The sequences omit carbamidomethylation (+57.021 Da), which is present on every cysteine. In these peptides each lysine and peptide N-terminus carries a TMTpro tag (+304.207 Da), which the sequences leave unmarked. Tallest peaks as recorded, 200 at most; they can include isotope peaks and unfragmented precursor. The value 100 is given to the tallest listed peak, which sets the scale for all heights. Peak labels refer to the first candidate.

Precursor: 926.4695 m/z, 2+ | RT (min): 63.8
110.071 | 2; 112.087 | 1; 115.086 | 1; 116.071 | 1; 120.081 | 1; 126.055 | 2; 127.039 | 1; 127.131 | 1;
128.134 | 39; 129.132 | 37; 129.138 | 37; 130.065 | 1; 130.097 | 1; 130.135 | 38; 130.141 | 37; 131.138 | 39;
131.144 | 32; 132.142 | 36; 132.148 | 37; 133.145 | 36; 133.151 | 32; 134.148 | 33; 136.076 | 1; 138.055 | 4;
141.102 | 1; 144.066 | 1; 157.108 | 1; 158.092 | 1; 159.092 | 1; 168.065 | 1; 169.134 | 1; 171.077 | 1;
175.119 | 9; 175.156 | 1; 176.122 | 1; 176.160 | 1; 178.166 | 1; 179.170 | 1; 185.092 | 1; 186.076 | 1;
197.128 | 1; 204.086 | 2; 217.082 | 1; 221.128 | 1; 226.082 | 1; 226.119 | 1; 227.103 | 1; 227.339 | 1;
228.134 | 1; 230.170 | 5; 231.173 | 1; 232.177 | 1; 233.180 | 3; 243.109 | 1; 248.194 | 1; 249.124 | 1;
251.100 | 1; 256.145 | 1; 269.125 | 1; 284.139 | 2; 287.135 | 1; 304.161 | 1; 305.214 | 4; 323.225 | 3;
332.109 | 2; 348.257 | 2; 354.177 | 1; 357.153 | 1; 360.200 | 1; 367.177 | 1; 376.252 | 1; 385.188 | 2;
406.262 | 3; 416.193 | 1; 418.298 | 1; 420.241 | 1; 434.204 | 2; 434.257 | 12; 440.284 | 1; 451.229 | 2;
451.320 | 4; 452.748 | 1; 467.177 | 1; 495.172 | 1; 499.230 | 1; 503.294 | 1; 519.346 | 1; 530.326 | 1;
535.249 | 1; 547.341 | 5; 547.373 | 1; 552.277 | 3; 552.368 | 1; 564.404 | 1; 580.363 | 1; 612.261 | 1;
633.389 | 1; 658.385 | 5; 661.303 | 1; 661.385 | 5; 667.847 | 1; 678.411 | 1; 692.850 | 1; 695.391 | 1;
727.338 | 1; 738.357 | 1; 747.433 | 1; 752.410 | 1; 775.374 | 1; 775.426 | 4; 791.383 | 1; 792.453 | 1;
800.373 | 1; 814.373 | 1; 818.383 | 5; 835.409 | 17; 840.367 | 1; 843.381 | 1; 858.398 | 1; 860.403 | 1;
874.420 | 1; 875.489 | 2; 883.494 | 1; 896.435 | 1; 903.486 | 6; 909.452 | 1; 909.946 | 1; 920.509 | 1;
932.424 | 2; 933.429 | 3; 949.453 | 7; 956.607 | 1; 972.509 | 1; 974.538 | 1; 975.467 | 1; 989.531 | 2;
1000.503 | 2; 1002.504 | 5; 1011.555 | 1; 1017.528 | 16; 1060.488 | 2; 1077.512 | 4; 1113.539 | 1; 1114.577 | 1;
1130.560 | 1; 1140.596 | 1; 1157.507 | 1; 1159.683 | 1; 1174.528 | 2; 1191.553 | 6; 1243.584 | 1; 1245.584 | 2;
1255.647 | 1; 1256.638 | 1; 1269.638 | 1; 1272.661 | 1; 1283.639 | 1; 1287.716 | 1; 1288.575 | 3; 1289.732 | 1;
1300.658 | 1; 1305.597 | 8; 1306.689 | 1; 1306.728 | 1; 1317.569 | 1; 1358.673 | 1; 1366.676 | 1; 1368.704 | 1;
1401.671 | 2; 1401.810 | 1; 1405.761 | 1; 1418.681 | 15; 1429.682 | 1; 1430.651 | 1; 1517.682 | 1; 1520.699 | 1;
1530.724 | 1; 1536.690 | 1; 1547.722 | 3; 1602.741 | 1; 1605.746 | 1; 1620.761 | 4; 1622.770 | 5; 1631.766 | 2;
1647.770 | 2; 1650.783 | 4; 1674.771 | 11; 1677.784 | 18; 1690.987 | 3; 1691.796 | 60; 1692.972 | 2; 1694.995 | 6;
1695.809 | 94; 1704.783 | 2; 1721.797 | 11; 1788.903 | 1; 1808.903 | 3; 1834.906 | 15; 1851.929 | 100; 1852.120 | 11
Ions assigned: 175.119 [y1 +R], 304.161 [y2 +E], 451.229 [y3 +F], 552.277 [y4 +T], 738.357 [y5 +W], 835.409 [y6 +P], 949.453 [y7 +N], 1077.512 [y8 +Q], 1191.553 [y9 +N], 1305.597 [y10 +N], 1418.681 [y11 +L], 434.257 [b1 +E], 547.341 [b2 +L], 661.385 [b3 +N], 775.426 [b4 +N], 903.486 [b5 +Q], 1017.528 [b6 +N], 1114.577 [b7 +P], 1300.658 [b8 +W], 157.108 [y1-H2O], 158.092 [y1-NH3], 287.135 [y2-NH3], 434.204 [y3-NH3], 535.249 [y4-NH3], 818.383 [y6-NH3], 932.424 [y7-NH3], 1060.488 [y8-NH3], 1174.528 [y9-NH3], 1288.575 [y10-NH3], 1000.503 [b6-NH3], 1283.639 [b8-NH3], 406.262 [a1], 519.346 [a2], 633.389 [a3], 747.433 [a4], 875.489 [a5], 989.531 [a6], 1272.661 [a8], 1851.929 [parent], 357.153 [internal NNQ], 367.177 [internal PWT-H2O], 385.188 [internal PWT], 499.230 [internal NPWT], 661.303 [internal PWTFE], 112.087 [imm R-NH3], 120.081 [imm F], 159.092 [imm W], 305.214 [tag ion], 127.131 [reporter ion], 128.134 [reporter ion], 129.132 [reporter ion], 129.138 [reporter ion], 130.135 [reporter ion], 130.141 [reporter ion], 131.138 [reporter ion], 131.144 [reporter ion], 132.142 [reporter ion], 132.148 [reporter ion], 133.145 [reporter ion], 133.151 [reporter ion], 134.148 [reporter ion], 176.122 [y1+i]
Interpretation: ELNNQNPWTFER (confidence 99%)
Modified residues: only the fixed ones | Monoisotopic mass: 1850.9236 Da | Mass error: +0.5 ppm | Share of listed intensity explained: 66% | Bonds covered: 11 of 11 | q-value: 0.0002 | From protein: Large ribosomal subunit protein uL16m (Mrpl16, Q5M818) | Organism: Rattus norvegicus | Measured neutral mass: 1850.924 Da

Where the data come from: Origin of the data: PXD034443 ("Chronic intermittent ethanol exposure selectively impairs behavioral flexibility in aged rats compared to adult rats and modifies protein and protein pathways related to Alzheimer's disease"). Sample origin: Rattus norvegicus. Conditions of this sample: material: hippocampus; time: aged (70 weeks old at start); tmt mix: ethanol gavage and water gavage rats; fraction: 22. Proteins were cut into peptides with trypsin. Acquired on Q Exactive HF.